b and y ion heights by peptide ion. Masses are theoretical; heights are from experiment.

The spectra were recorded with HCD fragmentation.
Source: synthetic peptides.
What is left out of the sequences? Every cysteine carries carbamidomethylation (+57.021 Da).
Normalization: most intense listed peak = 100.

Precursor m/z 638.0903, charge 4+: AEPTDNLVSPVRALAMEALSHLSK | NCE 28
ion at 191.11, 3 y5+++ / ion at 201.09, 27 b2 / ion at 234.14, 4 y2 / ion at 342.71, 3 y6++ / ion at 347.23, 3 y3 /
ion at 378.22, 4 y7++ / ion at 484.29, 4 y4 / ion at 508.27, 3 y9++ / ion at 541.64, 3 y15+++ / ion at 570.65, 3 y16+++ /
ion at 571.32, 13 y5 / ion at 603.67, 7 y17+++ / ion at 640.34, 3 b12++ / ion at 684.40, 8 y6 / ion at 717.72, 3 y20+++ /
ion at 751.41, 8 y21+++ / ion at 755.44, 8 y7 / ion at 783.76, 100 y22+++ / ion at 811.96, 8 y15++ / ion at 833.44, 8 b16++ /
ion at 855.47, 26 y16++ / ion at 884.48, 5 y8 / ion at 905.01, 19 y17++ / ion at 961.55, 4 y18++ / ion at 1015.52, 4 y9 /
ion at 1018.57, 3 y19++ / ion at 1076.08, 4 y20++ / ion at 1086.56, 3 y10 / ion at 1126.61, 3 y21++

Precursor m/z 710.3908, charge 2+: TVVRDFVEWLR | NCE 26
ion at 175.12, 74 y1 / ion at 201.12, 32 b2 / ion at 288.20, 12 y2 / ion at 456.29, 11 b4 / ion at 474.28, 87 y3 /
ion at 571.32, 48 b5 / ion at 603.32, 10 y4 / ion at 610.33, 9 y9++ / ion at 702.39, 49 y5 / ion at 849.46, 43 y6 /
ion at 946.50, 100 b8 / ion at 964.49, 23 y7 / ion at 1132.58, 11 b9 / ion at 1245.66, 46 b10

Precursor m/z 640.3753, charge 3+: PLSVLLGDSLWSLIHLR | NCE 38
ion at 175.12, 81 y1 / ion at 211.14, 45 b2 / ion at 288.20, 20 y2 / ion at 298.18, 40 b3 / ion at 397.24, 8 b4 /
ion at 425.26, 45 y3 / ion at 462.77, 6 y7++ / ion at 510.33, 27 b5 / ion at 538.35, 39 y4 / ion at 651.43, 33 y5 /
ion at 738.46, 100 y6 / ion at 882.49, 6 b9 / ion at 924.54, 87 y7 / ion at 1037.63, 4 y8 / ion at 1124.66, 17 y9 /
ion at 1296.71, 29 y11 / ion at 1409.79, 8 y12

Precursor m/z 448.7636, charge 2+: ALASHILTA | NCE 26
ion at 185.13, 86 b2 / ion at 191.10, 97 y2 / ion at 240.63, 1 b5++ / ion at 256.17, 6 b3 / ion at 297.17, 4 b6++ /
ion at 304.19, 3 y3 / ion at 343.20, 1 b4 / ion at 353.72, 5 b7++ / ion at 356.70, 1 y7++ / ion at 404.24, 14 b8++ /
ion at 413.25, 6 y8++ / ion at 417.27, 2 y4 / ion at 480.26, 21 b5 / ion at 554.33, 9 y5 / ion at 593.34, 69 b6 /
ion at 641.36, 17 y6 / ion at 706.42, 68 b7 / ion at 712.40, 100 y7 / ion at 807.47, 16 b8 / ion at 825.48, 7 y8

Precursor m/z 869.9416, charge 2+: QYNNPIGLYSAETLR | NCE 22
ion at 175.12, 15 y1 / ion at 292.13, 22 b2 / ion at 389.25, 16 y3 / ion at 406.17, 13 b3 / ion at 518.29, 14 y4 /
ion at 520.22, 39 b4 / ion at 589.33, 12 y5 / ion at 610.34, 26 y11++ / ion at 617.27, 7 b5 / ion at 667.36, 6 y12++ /
ion at 676.36, 42 y6 / ion at 724.38, 11 y13++ / ion at 730.35, 18 b6 / ion at 839.43, 83 y7 / ion at 900.46, 11 b8 /
ion at 952.51, 30 y8 / ion at 1009.53, 100 y9 / ion at 1063.52, 6 b9 / ion at 1122.62, 9 y10 / ion at 1219.67, 86 y11 /
ion at 1333.71, 15 y12 / ion at 1447.75, 24 y13

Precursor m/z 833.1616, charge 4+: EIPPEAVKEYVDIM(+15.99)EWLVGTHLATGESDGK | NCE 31
ion at 147.11, 25 y1 / ion at 204.13, 72 y2 / ion at 243.13, 28 b2 / ion at 406.19, 18 y4 / ion at 507.75, 17 y10++ /
ion at 586.78, 55 y12++ / ion at 592.26, 19 y6 / ion at 636.31, 27 y13++ / ion at 692.86, 45 y14++ / ion at 693.30, 22 y7 /
ion at 764.34, 86 y8 / ion at 785.90, 65 y15++ / ion at 850.42, 52 y16++ / ion at 877.43, 58 y9 / ion at 923.94, 45 y17++ /
ion at 980.48, 24 y18++ / ion at 1014.49, 44 y10 / ion at 1029.84, 93 y28+++ / ion at 1037.99, 43 y19++ / ion at 1172.55, 100 y12 /
ion at 1271.62, 50 y13